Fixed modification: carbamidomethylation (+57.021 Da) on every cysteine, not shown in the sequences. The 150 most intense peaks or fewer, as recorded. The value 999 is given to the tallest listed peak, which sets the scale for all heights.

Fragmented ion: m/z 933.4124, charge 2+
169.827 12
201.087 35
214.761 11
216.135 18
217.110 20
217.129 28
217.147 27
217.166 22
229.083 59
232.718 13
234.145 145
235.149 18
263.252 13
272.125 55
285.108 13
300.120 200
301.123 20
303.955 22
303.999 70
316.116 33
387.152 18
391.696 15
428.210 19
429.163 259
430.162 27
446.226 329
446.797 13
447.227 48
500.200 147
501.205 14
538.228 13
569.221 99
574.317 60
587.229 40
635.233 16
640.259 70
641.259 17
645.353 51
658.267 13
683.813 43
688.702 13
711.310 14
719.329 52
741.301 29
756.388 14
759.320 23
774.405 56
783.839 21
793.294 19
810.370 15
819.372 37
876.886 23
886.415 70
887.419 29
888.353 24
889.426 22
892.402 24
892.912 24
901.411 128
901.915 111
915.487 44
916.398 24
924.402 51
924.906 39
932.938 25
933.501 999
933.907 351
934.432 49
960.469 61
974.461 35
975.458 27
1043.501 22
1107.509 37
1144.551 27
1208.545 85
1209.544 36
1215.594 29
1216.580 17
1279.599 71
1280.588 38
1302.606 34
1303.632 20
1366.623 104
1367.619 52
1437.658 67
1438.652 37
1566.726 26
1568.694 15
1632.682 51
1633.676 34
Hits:
1) (ac)-ADAEASATM(ox)ADEAKPDSK (secure, 99%)
Formula: C74H120N20O34S; Calculated monoisotopic mass: 1864.7997 Da; Mass error: +5.7 ppm; Share of listed intensity explained: 59%; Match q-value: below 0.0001
Assigned peaks:
234.145  y2
446.226  y4
574.317  y5
645.353  y6
774.405  y7
889.426  y8
960.469  y9
1107.509  y10
1208.545  y11
1279.599  y12
1366.623  y13
683.813  y13^2
1437.658  y14
719.329  y14^2
1566.726  y15
783.839  y15^2
819.372  y16^2
876.886  y17^2
229.083  b2
300.120  b3
429.163  b4
500.200  b5
587.229  b6
658.267  b7
759.320  b8
1632.682  b16
216.135  y2-H2O
428.210  y4-H2O
756.388  y7-H2O
1043.501  y10-CH4SO
1144.551  y11-CH4SO
1215.594  y12-CH4SO
810.370  y16-H2O^2
569.221  b6-H2O
640.259  b7-H2O
741.301  b8-H2O
888.353  b9-H2O
201.087  a2
272.125  a3
901.411  p-CH4SO^2
924.402  p-H2O^2
316.116  internal DAE
387.152  internal DAEA
235.149  y2 13C
301.123  b3 13C
447.227  y4 13C
501.205  b5 13C
641.259  b7-H2O 13C
901.915  p-CH4SO^2 13C
924.906  p-H2O^2 13C
1209.544  y11 13C
1367.619  y13 13C
1438.652  y14 13C
1633.676  b16 13C

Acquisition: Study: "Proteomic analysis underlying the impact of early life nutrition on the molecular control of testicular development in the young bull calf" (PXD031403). Origin (species): Bos taurus. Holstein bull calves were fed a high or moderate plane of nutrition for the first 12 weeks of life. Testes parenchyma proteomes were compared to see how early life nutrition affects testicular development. The digest was prepared with trypsin. Acquired on Q Exactive with HCD.